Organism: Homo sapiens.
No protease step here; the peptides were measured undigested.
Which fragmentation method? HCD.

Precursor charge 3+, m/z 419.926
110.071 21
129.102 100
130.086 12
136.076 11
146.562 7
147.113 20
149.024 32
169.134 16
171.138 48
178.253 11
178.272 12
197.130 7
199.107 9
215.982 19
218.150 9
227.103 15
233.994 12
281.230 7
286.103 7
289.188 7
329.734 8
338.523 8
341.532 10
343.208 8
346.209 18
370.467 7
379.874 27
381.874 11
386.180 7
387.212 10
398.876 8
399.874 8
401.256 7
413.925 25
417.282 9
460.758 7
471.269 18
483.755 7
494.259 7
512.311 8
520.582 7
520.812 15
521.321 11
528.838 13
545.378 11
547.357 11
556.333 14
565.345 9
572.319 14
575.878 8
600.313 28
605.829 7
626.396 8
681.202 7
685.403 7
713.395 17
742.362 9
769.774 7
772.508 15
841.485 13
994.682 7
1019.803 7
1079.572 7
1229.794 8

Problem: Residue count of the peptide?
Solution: Length: 11 residues.

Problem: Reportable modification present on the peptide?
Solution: No, none.

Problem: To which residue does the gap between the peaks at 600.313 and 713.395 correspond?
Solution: Subtraction gives 113.082, which matches the residue mass of leucine or isoleucine (L/I) (113.084).

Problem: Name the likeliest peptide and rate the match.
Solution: {"RVSQELKKAAK": "near certain, 99%"}

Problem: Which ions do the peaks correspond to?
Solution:
y1-18 129.102
y1-17 130.086
y1 147.113
y2 218.150
y3 289.188
y6^2 329.734
b3 343.208
p-18^3 413.925
y4 417.282
b4 471.269
b9^2 520.812
y5 545.378
b10^2 556.333
a5 572.319
b5 600.313
a6 685.403
b6 713.395
b7 841.485

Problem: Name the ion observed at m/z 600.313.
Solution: The peak at m/z 600.313 belongs to b5, i.e. the first 5 residues (RVSQE), charge 1+.

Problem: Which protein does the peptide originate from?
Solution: Protein Atg16l2 (ATG16L2, Q8NAA4), residues 220 to 230.

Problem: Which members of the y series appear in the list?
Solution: y1, y2, y3, y4, y5 and y6.

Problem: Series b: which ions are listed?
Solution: b3, b4, b5, b6, b7, b9 and b10.